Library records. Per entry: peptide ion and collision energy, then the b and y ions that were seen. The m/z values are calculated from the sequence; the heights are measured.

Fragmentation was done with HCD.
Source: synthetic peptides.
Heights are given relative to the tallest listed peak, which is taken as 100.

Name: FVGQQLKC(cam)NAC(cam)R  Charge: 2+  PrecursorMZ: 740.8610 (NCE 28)
175.119,6 [y1]
247.144,13 [b2]
304.166,2 [b3]
335.150,3 [y2]
406.187,4 [y3]
432.224,6 [b4]
520.230,11 [y4]
525.253,5 [y8 2+]
560.283,7 [b5]
589.282,8 [y9 2+]
617.793,100 [y10 2+]
667.327,22 [y11 2+]
673.367,8 [b6]
680.260,32 [y5]
801.462,3 [b7]
808.355,33 [y6]
921.439,28 [y7]
961.492,3 [b8]
1049.498,20 [y8]
1075.535,1 [b9]
1146.572,2 [b10]
1177.557,1 [y9]
1234.578,21 [y10]
1306.603,2 [b11]

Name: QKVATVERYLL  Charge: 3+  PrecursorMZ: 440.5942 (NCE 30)
132.102,45 [y1]
245.186,5 [y2]
257.161,3 [b2]
264.661,2 [b5 2+]
282.679,11 [y4 2+]
356.229,9 [b3]
396.734,2 [y6 2+]
427.266,3 [b4]
456.767,8 [b8 2+]
528.314,10 [b5]
538.298,6 [b9 2+]
564.350,20 [y4]
596.358,2 [y10 2+]
693.393,100 [y5]
792.461,31 [y6]
893.509,6 [y7]
964.546,7 [y8]
1063.615,2 [y9]

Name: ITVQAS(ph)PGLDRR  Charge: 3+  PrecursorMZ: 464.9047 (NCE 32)
166.114,10 [y2 2+]
175.119,58 [y1]
215.139,45 [b2]
280.169,8 [y4 2+]
331.220,79 [y2]
357.206,100 [y6 2+]
589.788,10 [y10 2+]
640.311,15 [y11 2+]
713.405,25 [y6]

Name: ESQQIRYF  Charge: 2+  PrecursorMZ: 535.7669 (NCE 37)
166.086,26 [y1]
217.082,3 [b2]
329.150,16 [y2]
345.140,2 [b3]
473.199,2 [b4]
485.251,100 [y3]
598.335,77 [y4]
726.393,75 [y5]
742.384,6 [b6]
854.452,24 [y6]
941.484,9 [y7]

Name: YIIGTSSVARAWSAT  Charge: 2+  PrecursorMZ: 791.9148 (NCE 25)
120.066,6 [y1]
191.103,7 [y2]
277.155,100 [b2]
278.135,12 [y3]
390.239,18 [b3]
447.260,7 [b4]
464.214,8 [y4]
524.793,1 [b10 2+]
535.251,3 [y5]
548.308,9 [b5]
560.311,6 [b11 2+]
597.299,2 [y12 2+]
635.340,4 [b6]
653.351,9 [b12 2+]
653.841,40 [y13 2+]
691.352,13 [y6]
696.867,18 [b13 2+]
710.383,2 [y14 2+]
722.372,2 [b7]
732.386,9 [b14 2+]
762.389,29 [y7]
821.440,3 [b8]
861.458,13 [y8]
892.477,2 [b9]
948.490,21 [y9]
1035.522,31 [y10]
1048.579,9 [b10]
1119.616,16 [b11]
1136.569,16 [y11]
1193.591,60 [y12]
1305.695,21 [b12]
1306.675,51 [y13]
1392.727,5 [b13]

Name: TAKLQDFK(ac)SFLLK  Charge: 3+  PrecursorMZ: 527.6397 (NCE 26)
147.113,18 [y1]
173.092,15 [b2]
260.197,17 [y2]
301.187,4 [b3]
304.194,3 [y5 2+]
329.182,15 [b6 2+]
373.281,10 [y3]
389.247,12 [y6 2+]
402.716,6 [b7 2+]
414.271,6 [b4]
462.781,27 [y7 2+]
487.769,7 [b8 2+]
520.349,12 [y4]
531.285,4 [b9 2+]
542.330,10 [b5]
604.819,1 [b10 2+]
607.381,100 [y5]
640.866,1 [y10 2+]
657.357,45 [b6]
661.361,3 [b11 2+]
704.914,82 [y11 2+]
740.432,48 [y12 2+]
777.487,73 [y6]
804.425,15 [b7]
924.555,11 [y7]
974.531,1 [b8]
1039.582,7 [y8]
1167.641,2 [y9]
1208.631,2 [b10]
1280.725,3 [y10]

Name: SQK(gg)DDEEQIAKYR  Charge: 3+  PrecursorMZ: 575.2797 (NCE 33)
175.119,19 [y1]
216.098,35 [b2]
338.182,22 [y2]
389.732,10 [y6 2+]
454.253,9 [y7 2+]
458.236,17 [b3]
466.277,36 [y3]
537.314,100 [y4]
576.288,22 [y9 2+]
633.802,79 [y10 2+]
650.398,67 [y5]
754.871,82 [y11 2+]
778.457,26 [y6]
817.332,9 [b6]
907.500,30 [y7]
1036.542,11 [y8]
1074.433,11 [b8]
1151.569,13 [y9]
1266.596,11 [y10]

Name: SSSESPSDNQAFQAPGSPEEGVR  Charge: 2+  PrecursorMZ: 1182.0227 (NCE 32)
175.119,5 [y1]
331.209,8 [y3]
391.146,2 [b4]
460.251,6 [y4]
686.347,22 [y6]
773.379,5 [y7]
830.400,5 [y8]
891.333,2 [b9]
927.453,100 [y9]
943.437,5 [y18 2+]
998.490,35 [y10]
1019.391,3 [b10]
1090.428,2 [b11]
1126.549,15 [y11]
1237.497,1 [b12]
1273.617,18 [y12]
1344.654,11 [y13]
1365.555,2 [b13]
1436.592,2 [b14]
1472.713,4 [y14]
1586.756,3 [y15]
1701.783,1 [y16]
1885.868,3 [y18]

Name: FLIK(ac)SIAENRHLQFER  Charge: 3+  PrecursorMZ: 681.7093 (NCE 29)
175.119,6 [y1]
261.160,46 [b2]
374.244,3 [b3]
544.349,3 [b4]
550.291,9 [y8 2+]
579.289,2 [y4]
614.813,5 [y9 2+]
650.331,18 [y10 2+]
676.378,3 [b11 2+]
706.873,18 [y11 2+]
750.389,98 [y12 2+]
829.432,2 [y6]
835.442,96 [y13 2+]
891.984,100 [y14 2+]
948.526,9 [y15 2+]

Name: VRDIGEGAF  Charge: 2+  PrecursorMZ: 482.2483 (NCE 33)
166.086,100 [y1]
237.123,9 [y2]
256.177,3 [b2]
294.145,2 [y3]
335.680,2 [b6 2+]
364.190,2 [b7 2+]
371.204,7 [b3]
484.288,6 [b4]
541.309,9 [b5]
670.352,24 [b6]
727.373,69 [b7]
798.410,54 [b8]
864.421,1 [y8]

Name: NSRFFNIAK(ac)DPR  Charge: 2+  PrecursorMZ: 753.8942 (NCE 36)
175.119,10 [y1]
272.172,100 [y2]
358.183,1 [b3]
1120.590,2 [b9]
1235.617,63 [b10]

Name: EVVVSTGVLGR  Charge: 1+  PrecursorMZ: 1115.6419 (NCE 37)
175.119,45 [y1]
229.118,81 [b2]
232.140,13 [y2]
328.187,100 [b3]
345.224,13 [y3]
427.255,23 [b4]
444.293,5 [y4]
501.314,20 [y5]
514.287,4 [b5]
602.362,13 [y6]
672.356,21 [b7]
689.394,14 [y7]
771.425,10 [b8]
788.462,9 [y8]
986.599,20 [y10]

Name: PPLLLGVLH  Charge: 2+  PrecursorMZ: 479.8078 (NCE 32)
156.077,100 [y1]
195.113,5 [b2]
269.161,22 [y2]
308.197,12 [b3]
368.229,3 [y3]
421.281,14 [b4]
425.251,15 [y4]
431.281,40 [y8 2+]
534.365,9 [b5]
538.335,18 [y5]
591.386,12 [b6]
651.419,23 [y6]
690.455,28 [b7]
764.503,14 [y7]
803.539,20 [b8]
861.556,19 [y8]

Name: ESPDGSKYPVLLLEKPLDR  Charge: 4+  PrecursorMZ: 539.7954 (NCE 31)
175.119,19 [y1]
217.082,10 [b2]
250.645,15 [y4 2+]
290.146,2 [y2]
314.692,10 [y5 2+]
328.534,2 [y8 3+]
379.214,7 [y6 2+]
403.230,4 [y3]
431.603,47 [y11 3+]
435.756,38 [y7 2+]
485.957,7 [y12 3+]
492.298,51 [y8 2+]
500.283,81 [y4]
528.656,2 [y13 3+]
548.840,84 [y9 2+]
576.673,22 [y15 3+]
585.317,1 [b16 3+]
598.374,25 [y10 2+]
615.016,31 [y16 3+]
628.378,28 [y5]
646.900,100 [y11 2+]
676.377,8 [y18 3+]
728.432,15 [y12 2+]
757.420,30 [y6]
792.480,2 [y13 2+]
864.506,4 [y15 2+]
870.504,22 [y7]
922.020,2 [y16 2+]
983.588,9 [y8]
1096.672,6 [y9]